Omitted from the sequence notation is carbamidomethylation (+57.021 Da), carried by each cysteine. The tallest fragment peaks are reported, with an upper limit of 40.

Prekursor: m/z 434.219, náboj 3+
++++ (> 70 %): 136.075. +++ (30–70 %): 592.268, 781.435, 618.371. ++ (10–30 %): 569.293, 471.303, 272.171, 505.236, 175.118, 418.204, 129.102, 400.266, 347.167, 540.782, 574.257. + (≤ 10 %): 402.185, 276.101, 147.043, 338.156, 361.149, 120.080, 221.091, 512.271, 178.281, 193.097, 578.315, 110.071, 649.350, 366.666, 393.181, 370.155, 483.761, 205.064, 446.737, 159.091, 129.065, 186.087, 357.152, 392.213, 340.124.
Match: YGGGGQYFAKPR (confidence 99%)
Chemical formula: C60H85N17O16
Calculated monoisotopic mass: 1299.6360 Da
Intensity explained: 58%
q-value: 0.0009
Species: Homo sapiens
Specificity: one end was not made by the enzyme
Residues whose order the peaks leave open: G5-Q6
Peak annotations:
* 175.118 = y1
* 272.171 = y2
* 400.266 = y3
* 471.303 = y4
* 618.371 = y5
* 781.435 = y6
* 483.761 = y8^2+
* 512.271 = y9^2+
* 540.782 = y10^2+
* 569.293 = y11^2+
* 221.091 = b2
* 446.737 = y7-17^2+
* 193.097 = a2
* 186.087 = internal-GQ
* 120.080 = F immonium
* 136.075 = Y immonium

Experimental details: Sample species: Homo sapiens. Experimental condition: strain: U2OS; material: cells; genotype: overexpression of TMEM55B-GFP; extract: GFP immunoprecipitation, gel bands. Cleaved with trypsin. Acquisition: HCD on Orbitrap Fusion Lumos.